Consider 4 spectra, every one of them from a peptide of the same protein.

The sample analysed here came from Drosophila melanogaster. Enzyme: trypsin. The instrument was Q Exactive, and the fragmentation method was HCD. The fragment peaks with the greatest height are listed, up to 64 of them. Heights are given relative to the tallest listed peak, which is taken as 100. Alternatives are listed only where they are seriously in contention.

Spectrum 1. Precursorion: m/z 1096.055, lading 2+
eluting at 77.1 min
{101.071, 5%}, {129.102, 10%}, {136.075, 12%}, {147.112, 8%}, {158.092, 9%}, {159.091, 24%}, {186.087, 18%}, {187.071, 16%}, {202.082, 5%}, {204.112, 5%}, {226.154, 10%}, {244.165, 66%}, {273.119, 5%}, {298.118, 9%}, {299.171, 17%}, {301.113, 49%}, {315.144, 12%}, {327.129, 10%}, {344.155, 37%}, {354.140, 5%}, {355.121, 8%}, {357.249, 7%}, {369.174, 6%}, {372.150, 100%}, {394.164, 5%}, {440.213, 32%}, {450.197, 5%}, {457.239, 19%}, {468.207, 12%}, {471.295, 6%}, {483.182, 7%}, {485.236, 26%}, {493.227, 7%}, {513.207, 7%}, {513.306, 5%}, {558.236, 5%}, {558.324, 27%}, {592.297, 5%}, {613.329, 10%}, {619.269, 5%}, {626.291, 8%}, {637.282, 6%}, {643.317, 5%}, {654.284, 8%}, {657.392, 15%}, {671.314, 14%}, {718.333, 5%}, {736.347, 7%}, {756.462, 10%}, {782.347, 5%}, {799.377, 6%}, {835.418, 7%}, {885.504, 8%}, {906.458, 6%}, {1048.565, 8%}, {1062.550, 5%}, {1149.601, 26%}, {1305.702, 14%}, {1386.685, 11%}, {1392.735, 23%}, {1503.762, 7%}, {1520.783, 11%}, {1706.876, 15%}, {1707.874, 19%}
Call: GENAIWQSGVTYEVVSNIPK (high)
Fragment matches:
{101.071, 5%} imm(Q), {129.102, 10%} y1-18, {136.075, 12%} imm(Y), {147.112, 8%} y1, {158.092, 9%} int NA-28, {159.091, 24%} imm(W), {186.087, 18%} int NA, {187.071, 16%} b2, {202.082, 5%} int SN, {204.112, 5%} unknown, {226.154, 10%} y2-18, {244.165, 66%} y2, {273.119, 5%} a3, {298.118, 9%} unknown, {299.171, 17%} int NAI, {301.113, 49%} b3, {315.144, 12%} int WQ, {327.129, 10%} unknown, {344.155, 37%} a4, {354.140, 5%} b4-18, {355.121, 8%} b4-17, {357.249, 7%} y3, {369.174, 6%} unknown, {372.150, 100%} b4, {394.164, 5%} unknown, {440.213, 32%} unknown, {450.197, 5%} unknown, {457.239, 19%} a5, {468.207, 12%} b5-17, {471.295, 6%} y4, {483.182, 7%} unknown, {485.236, 26%} b5, {493.227, 7%} int VTYE, {513.207, 7%} unknown, {513.306, 5%} unknown, {558.236, 5%} unknown, {558.324, 27%} y5, {592.297, 5%} unknown, {613.329, 10%} unknown, {619.269, 5%} unknown, {626.291, 8%} unknown, {637.282, 6%} unknown, {643.317, 5%} a6, {654.284, 8%} b6-17, {657.392, 15%} y6, {671.314, 14%} b6, {718.333, 5%} unknown, {736.347, 7%} unknown, {756.462, 10%} y7, {782.347, 5%} b7-17, {799.377, 6%} b7, {835.418, 7%} unknown, {885.504, 8%} y8, {906.458, 6%} unknown, {1048.565, 8%} y9, {1062.550, 5%} unknown, {1149.601, 26%} unknown, {1305.702, 14%} y12, {1386.685, 11%} unknown, {1392.735, 23%} y13, {1503.762, 7%} y14-17, {1520.783, 11%} y14, {1706.876, 15%} y15, {1707.874, 19%} y15 isotope

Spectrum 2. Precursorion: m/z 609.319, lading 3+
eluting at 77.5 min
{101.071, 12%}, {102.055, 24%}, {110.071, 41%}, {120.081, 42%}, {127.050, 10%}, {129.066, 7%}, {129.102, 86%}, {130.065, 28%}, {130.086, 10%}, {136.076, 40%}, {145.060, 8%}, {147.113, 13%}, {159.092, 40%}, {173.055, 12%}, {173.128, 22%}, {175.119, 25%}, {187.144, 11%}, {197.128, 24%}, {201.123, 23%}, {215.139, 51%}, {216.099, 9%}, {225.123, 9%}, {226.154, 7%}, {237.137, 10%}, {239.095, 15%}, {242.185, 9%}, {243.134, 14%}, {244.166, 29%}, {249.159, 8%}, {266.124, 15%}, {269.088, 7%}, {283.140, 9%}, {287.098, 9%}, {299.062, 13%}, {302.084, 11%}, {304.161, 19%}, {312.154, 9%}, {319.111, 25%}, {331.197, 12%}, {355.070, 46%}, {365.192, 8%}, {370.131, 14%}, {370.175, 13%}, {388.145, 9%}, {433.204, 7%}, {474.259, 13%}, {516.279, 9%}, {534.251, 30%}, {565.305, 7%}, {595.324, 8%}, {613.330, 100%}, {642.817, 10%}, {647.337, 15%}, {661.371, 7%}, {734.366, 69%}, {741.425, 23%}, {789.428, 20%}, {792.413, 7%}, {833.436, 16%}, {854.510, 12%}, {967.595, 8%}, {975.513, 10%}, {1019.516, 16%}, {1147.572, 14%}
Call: ELSLVHQWVSLTEER (high)
Fragment matches:
{101.071, 12%} imm(Q), {102.055, 24%} a1, {110.071, 41%} imm(H), {120.081, 42%} unknown, {127.050, 10%} unknown, {129.066, 7%} unknown, {129.102, 86%} unknown, {130.065, 28%} unknown, {130.086, 10%} unknown, {136.076, 40%} unknown, {145.060, 8%} unknown, {147.113, 13%} unknown, {159.092, 40%} imm(W), {173.055, 12%} unknown, {173.128, 22%} unknown, {175.119, 25%} y1, {187.144, 11%} unknown, {197.128, 24%} unknown, {201.123, 23%} unknown, {215.139, 51%} a2, {216.099, 9%} unknown, {225.123, 9%} b2-18, {226.154, 7%} unknown, {237.137, 10%} unknown, {239.095, 15%} unknown, {242.185, 9%} unknown, {243.134, 14%} b2, {244.166, 29%} unknown, {249.159, 8%} unknown, {266.124, 15%} unknown, {269.088, 7%} unknown, {283.140, 9%} unknown, {287.098, 9%} unknown, {299.062, 13%} unknown, {302.084, 11%} unknown, {304.161, 19%} y2, {312.154, 9%} b3-18, {319.111, 25%} unknown, {331.197, 12%} unknown, {355.070, 46%} unknown, {365.192, 8%} int VHQ, {370.131, 14%} unknown, {370.175, 13%} unknown, {388.145, 9%} unknown, {433.204, 7%} y3, {474.259, 13%} unknown, {516.279, 9%} unknown, {534.251, 30%} y4, {565.305, 7%} unknown, {595.324, 8%} unknown, {613.330, 100%} unknown, {642.817, 10%} y10^2+, {647.337, 15%} y5, {661.371, 7%} b6-18, {734.366, 69%} y6, {741.425, 23%} unknown, {789.428, 20%} b7-18, {792.413, 7%} y13^2+, {833.436, 16%} y7, {854.510, 12%} unknown, {967.595, 8%} unknown, {975.513, 10%} b8-18, {1019.516, 16%} y8, {1147.572, 14%} y9

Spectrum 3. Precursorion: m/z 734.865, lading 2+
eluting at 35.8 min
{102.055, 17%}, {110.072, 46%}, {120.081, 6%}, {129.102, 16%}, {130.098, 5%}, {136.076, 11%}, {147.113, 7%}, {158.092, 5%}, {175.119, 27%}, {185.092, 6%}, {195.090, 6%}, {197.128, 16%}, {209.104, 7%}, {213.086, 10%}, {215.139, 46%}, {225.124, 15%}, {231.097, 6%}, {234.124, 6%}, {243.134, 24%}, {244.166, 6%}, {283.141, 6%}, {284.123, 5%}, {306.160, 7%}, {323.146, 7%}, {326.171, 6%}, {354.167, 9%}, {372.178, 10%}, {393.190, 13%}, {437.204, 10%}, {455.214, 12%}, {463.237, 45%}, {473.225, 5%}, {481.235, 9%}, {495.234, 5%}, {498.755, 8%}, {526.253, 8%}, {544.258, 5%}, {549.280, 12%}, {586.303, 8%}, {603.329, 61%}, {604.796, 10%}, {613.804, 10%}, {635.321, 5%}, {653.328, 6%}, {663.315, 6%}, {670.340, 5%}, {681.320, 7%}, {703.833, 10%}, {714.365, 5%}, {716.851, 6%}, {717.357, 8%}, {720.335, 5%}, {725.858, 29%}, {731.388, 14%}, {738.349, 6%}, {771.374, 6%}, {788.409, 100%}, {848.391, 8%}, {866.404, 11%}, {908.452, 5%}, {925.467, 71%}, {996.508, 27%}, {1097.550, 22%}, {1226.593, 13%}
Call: ELETAHGQPLSMR (high)
Fragment matches:
{102.055, 17%} a1, {110.072, 46%} imm(H), {120.081, 6%} unknown, {129.102, 16%} unknown, {130.098, 5%} unknown, {136.076, 11%} unknown, {147.113, 7%} unknown, {158.092, 5%} y1-17, {175.119, 27%} y1, {185.092, 6%} unknown, {195.090, 6%} unknown, {197.128, 16%} unknown, {209.104, 7%} int AH, {213.086, 10%} int ET-18, {215.139, 46%} a2, {225.124, 15%} b2-18, {231.097, 6%} int ET, {234.124, 6%} unknown, {243.134, 24%} b2, {244.166, 6%} unknown, {283.141, 6%} int GQP, {284.123, 5%} unknown, {306.160, 7%} y2, {323.146, 7%} int HGQ, {326.171, 6%} unknown, {354.167, 9%} b3-18, {372.178, 10%} b3, {393.190, 13%} y3, {437.204, 10%} unknown, {455.214, 12%} b4-18, {463.237, 45%} y8^2+, {473.225, 5%} b4, {481.235, 9%} unknown, {495.234, 5%} unknown, {498.755, 8%} y9^2+, {526.253, 8%} b5-18, {544.258, 5%} b5, {549.280, 12%} y10^2+, {586.303, 8%} y5-17, {603.329, 61%} y5, {604.796, 10%} y11-18^2+, {613.804, 10%} y11^2+, {635.321, 5%} unknown, {653.328, 6%} a6, {663.315, 6%} b6-18, {670.340, 5%} y12^2+, {681.320, 7%} b6, {703.833, 10%} unknown, {714.365, 5%} y6-17, {716.851, 6%} unknown, {717.357, 8%} unknown, {720.335, 5%} b7-18, {725.858, 29%} p-18^2+, {731.388, 14%} y6, {738.349, 6%} b7, {771.374, 6%} y7-17, {788.409, 100%} y7, {848.391, 8%} b8-18, {866.404, 11%} b8, {908.452, 5%} unknown, {925.467, 71%} y8, {996.508, 27%} y9, {1097.550, 22%} y10, {1226.593, 13%} y11

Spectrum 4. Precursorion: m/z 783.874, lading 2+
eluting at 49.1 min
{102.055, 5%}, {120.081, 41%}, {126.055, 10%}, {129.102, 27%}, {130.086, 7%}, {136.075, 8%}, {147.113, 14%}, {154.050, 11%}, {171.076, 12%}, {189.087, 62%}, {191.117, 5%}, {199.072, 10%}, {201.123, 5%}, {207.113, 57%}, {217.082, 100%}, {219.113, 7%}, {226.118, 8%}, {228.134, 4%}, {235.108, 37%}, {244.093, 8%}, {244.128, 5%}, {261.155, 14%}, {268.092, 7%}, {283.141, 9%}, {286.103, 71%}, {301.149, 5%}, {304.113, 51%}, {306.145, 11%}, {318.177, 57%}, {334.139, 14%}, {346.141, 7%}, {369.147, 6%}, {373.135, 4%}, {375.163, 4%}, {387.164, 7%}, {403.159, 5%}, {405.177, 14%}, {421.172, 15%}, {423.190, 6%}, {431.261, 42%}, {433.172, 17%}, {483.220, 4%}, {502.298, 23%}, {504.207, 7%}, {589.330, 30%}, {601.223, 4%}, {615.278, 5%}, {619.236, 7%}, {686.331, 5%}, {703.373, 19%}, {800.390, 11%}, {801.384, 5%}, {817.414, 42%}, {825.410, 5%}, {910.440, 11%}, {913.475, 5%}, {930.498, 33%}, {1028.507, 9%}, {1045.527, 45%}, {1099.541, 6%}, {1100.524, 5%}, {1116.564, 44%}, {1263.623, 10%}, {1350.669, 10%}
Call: SESFADLNNSALGNK (high)
Fragment matches:
{102.055, 5%} imm(E), {120.081, 41%} imm(F), {126.055, 10%} unknown, {129.102, 27%} y1-18, {130.086, 7%} y1-17, {136.075, 8%} unknown, {147.113, 14%} y1, {154.050, 11%} unknown, {171.076, 12%} unknown, {189.087, 62%} a2, {191.117, 5%} int FA-28, {199.072, 10%} b2-18, {201.123, 5%} unknown, {207.113, 57%} int SF-28, {217.082, 100%} b2, {219.113, 7%} int FA, {226.118, 8%} unknown, {228.134, 4%} int LN, {235.108, 37%} int SF, {244.093, 8%} unknown, {244.128, 5%} y2-17, {261.155, 14%} y2, {268.092, 7%} unknown, {283.141, 9%} unknown, {286.103, 71%} b3-18, {301.149, 5%} y3-17, {304.113, 51%} b3, {306.145, 11%} int SFA, {318.177, 57%} y3, {334.139, 14%} int FAD, {346.141, 7%} unknown, {369.147, 6%} unknown, {373.135, 4%} unknown, {375.163, 4%} unknown, {387.164, 7%} int NNSA, {403.159, 5%} unknown, {405.177, 14%} unknown, {421.172, 15%} int SFAD, {423.190, 6%} unknown, {431.261, 42%} y4, {433.172, 17%} b4-18, {483.220, 4%} unknown, {502.298, 23%} y5, {504.207, 7%} b5-18, {589.330, 30%} y6, {601.223, 4%} unknown, {615.278, 5%} unknown, {619.236, 7%} b6-18, {686.331, 5%} unknown, {703.373, 19%} y7, {800.390, 11%} y8-17, {801.384, 5%} unknown, {817.414, 42%} y8, {825.410, 5%} unknown, {910.440, 11%} unknown, {913.475, 5%} y9-17, {930.498, 33%} y9, {1028.507, 9%} y10-17, {1045.527, 45%} y10, {1099.541, 6%} y11-17, {1100.524, 5%} unknown, {1116.564, 44%} y11, {1263.623, 10%} y12, {1350.669, 10%} y13

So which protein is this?
Kinesin heavy chain 73, isoform E (Khc-73, A0A0B4KFR5).